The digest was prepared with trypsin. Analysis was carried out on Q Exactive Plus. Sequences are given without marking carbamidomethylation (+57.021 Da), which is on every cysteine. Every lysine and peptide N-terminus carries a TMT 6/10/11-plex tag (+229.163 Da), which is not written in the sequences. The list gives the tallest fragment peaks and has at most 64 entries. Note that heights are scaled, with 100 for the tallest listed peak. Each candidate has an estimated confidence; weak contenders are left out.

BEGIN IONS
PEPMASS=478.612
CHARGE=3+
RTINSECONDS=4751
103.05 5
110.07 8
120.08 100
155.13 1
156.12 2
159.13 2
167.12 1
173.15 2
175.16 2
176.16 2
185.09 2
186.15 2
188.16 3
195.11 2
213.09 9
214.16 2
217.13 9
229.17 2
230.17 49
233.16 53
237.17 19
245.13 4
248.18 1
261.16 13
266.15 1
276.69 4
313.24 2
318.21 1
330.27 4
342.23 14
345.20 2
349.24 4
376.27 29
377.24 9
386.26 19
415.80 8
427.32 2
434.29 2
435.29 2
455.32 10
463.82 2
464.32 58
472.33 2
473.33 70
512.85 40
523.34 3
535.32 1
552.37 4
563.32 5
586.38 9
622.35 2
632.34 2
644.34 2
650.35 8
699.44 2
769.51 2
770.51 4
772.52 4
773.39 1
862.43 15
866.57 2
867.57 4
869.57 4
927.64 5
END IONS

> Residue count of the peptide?
8 residues long.

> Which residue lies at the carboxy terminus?
K = lysine.

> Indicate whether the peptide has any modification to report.
No, nothing to report.

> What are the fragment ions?
y1+ 376.27, y2+ 473.33, y2++ 237.17, b1+ 377.24, b2+ 563.32, b3+ 650.35, b5+ 862.43, y2-H2O+ 455.32, b3-H2O+ 632.34, a1+ 349.24, a2+ 535.32, a3+ 622.35, internal SP 185.09, internal PD 213.09, F immonium 120.08, whole tag 230.17

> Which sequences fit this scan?
FWSPDVPK (99%)

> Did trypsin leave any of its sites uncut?
Missed cleavages: none.

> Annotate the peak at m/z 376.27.
For m/z 376.27, the assignment is y1+: the last residue (K), charge 1+.

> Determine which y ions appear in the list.
y1 and y2.